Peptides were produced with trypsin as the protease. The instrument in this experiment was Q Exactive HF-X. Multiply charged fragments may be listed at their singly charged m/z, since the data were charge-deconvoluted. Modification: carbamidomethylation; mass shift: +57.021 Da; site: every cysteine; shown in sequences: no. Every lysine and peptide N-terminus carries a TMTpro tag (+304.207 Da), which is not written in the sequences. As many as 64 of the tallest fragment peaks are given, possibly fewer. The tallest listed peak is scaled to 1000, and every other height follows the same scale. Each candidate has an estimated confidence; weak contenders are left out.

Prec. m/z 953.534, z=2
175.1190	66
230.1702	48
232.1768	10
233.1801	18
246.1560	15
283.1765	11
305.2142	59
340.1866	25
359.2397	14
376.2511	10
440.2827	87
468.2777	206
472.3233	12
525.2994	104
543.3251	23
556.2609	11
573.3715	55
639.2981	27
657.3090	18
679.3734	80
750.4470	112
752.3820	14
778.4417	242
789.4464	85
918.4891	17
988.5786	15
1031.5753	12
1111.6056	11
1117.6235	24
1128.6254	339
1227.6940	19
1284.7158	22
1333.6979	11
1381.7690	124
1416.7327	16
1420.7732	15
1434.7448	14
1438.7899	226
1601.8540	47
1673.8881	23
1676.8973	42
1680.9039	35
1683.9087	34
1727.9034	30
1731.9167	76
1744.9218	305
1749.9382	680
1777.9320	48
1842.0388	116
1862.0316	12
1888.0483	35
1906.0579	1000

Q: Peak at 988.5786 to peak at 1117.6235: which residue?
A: The gap amounts to 129.0449; the matching residue is glutamate (E) at residue mass 129.0426.

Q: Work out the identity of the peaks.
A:
1906.0579,parent
1128.6254,y10
778.4417,b5
1438.7899,y14
468.2777,b1
1381.7690,y13
750.4470,a5
525.2994,b2
440.2827,a1
789.4464,y7
679.3734,b4
175.1190,y1
305.2142,intact tag
573.3715,y5
340.1866,int. PLE
1117.6235,b8
1284.7158,y12
1227.6940,y11
657.3090,int. PLESET
918.4891,y8
1416.7327,b11-18
246.1560,y2
988.5786,b7
1420.7732,y14-18
359.2397,y3
1434.7448,b11
1031.5753,y9
472.3233,y4
1333.6979,b10
556.2609,int. PLESE
1111.6056,y10-17

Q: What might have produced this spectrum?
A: YGPGVPLESETIIAR (very strong)

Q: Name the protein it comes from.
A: Titin (TTN, A0A9F5I8Y1), residues 28514 to 28528.

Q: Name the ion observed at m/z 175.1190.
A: The signal at m/z 175.1190 corresponds to y1, namely the last residue (R), charge 1+.

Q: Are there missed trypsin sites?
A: No site was missed.

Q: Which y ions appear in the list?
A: y1, y2, y3, y4, y5, y7, y8, y9, y10, y11, y12, y13 and y14.